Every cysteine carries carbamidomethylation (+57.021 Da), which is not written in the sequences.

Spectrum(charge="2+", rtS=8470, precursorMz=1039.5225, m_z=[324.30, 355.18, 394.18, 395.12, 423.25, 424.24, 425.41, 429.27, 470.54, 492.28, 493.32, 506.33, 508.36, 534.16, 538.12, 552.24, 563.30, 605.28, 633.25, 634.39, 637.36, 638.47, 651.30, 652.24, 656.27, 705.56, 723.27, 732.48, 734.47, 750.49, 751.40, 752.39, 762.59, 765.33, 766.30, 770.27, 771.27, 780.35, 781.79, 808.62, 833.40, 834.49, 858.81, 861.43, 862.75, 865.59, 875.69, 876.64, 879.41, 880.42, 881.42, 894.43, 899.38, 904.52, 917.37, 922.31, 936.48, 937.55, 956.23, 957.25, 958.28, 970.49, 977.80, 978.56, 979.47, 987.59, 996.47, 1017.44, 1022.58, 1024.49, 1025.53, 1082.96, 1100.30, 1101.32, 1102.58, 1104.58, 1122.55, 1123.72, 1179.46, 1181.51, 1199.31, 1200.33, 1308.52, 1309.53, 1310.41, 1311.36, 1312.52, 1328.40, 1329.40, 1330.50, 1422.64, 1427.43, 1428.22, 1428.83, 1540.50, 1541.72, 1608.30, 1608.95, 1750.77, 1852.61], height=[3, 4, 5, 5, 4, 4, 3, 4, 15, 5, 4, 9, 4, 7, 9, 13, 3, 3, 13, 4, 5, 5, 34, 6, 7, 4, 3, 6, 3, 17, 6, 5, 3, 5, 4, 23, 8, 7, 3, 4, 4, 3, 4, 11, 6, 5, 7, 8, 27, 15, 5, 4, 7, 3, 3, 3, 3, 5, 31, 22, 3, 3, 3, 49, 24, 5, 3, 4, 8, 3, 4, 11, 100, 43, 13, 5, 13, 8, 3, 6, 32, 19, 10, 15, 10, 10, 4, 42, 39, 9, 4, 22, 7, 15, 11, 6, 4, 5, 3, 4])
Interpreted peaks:
y3 355.18
y5 656.27
y6 770.27
y7 899.38
y8 956.23
y10 1100.30
y11 1199.31
y12 1328.40
y13 1427.43
y14 1540.50
y16 1750.77
b5 538.12
b6 651.30
b7 750.49
b8 879.41
b9 978.56
b11 1122.55
b12 1179.46
b13 1308.52
b14 1422.64
y12-NH3 1311.36
b6-H2O 633.25
b7-H2O 732.48
b8-H2O 861.43
b10-H2O 1017.44
b11-H2O 1104.58
b6-H2O isotope 634.39
b6 isotope 652.24
b7 isotope 751.40
y6 isotope 771.27
b8 isotope 880.42
y8 isotope 957.25
b9 isotope 979.47
y10 isotope 1101.32
b11 isotope 1123.72
y11 isotope 1200.33
y12-NH3 isotope 1312.52
y12 isotope 1329.40
Proposed peptide: LDVPLLVEVGSGENWDQAH [0.99]
Calculated mass: 2077.0116 Da; Precursor mass error: +9.0 ppm; Intensity explained: 67%; Bonds covered: 11 of 18; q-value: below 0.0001; Protein's organism: Escherichia coli

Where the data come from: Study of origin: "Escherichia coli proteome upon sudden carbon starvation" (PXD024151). The sample was sourced from Escherichia coli. Cells lysed in urea/SDS with bead beating, reduced, alkylated, S-trap trypsin digestion, C18 desalting; nano reversed-phase C18 LC, 150 min gradient, LTQ Orbitrap Elite data-dependent top-20 CID. The sample: material: cells. The enzyme used for digestion was trypsin. Peptides were fragmented with CID and the spectra were recorded on LTQ Orbitrap Elite. Expect fragment mass errors of up to 0.5 m/z.